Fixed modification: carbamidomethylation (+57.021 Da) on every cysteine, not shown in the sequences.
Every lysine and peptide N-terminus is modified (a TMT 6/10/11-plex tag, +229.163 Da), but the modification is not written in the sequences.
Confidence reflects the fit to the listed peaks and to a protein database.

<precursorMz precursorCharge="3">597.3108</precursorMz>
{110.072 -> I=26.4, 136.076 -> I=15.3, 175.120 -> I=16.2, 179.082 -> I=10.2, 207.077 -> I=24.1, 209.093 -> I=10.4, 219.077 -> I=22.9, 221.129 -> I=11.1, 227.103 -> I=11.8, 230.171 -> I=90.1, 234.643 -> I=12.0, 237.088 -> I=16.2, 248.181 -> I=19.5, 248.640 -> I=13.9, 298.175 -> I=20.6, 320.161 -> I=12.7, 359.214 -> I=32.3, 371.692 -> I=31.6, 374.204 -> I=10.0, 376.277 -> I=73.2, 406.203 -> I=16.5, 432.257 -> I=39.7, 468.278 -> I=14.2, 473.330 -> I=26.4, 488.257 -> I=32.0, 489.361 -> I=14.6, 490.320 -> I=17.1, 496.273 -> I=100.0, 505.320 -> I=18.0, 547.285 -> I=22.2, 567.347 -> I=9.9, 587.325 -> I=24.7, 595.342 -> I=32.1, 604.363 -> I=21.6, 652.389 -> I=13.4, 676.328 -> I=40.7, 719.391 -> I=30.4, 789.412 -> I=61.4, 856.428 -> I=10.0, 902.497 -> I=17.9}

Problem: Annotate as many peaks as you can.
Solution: 376.277 [y(1)+ +K]; 490.320 [y(2)+ +N]; 604.363 [y(3)+ +N]; 719.391 [y(4)+ +D]; 359.214 [b(1)+ +E]; 496.273 [b(2)+ +H]; 248.640 [b(2)++]; 595.342 [b(3)+ +V]; 298.175 [b(3)++]; 371.692 [b(4)++ +M[+15.9949]]; 406.203 [b(5)-H2O++]; 468.278 [a(2)+]; 567.347 [a(3)+]; 110.072 [immonium H]; 230.171 [cleaved tag]

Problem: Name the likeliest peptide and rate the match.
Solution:
1. EHVM[+15.9949]SEIDNNK: 99%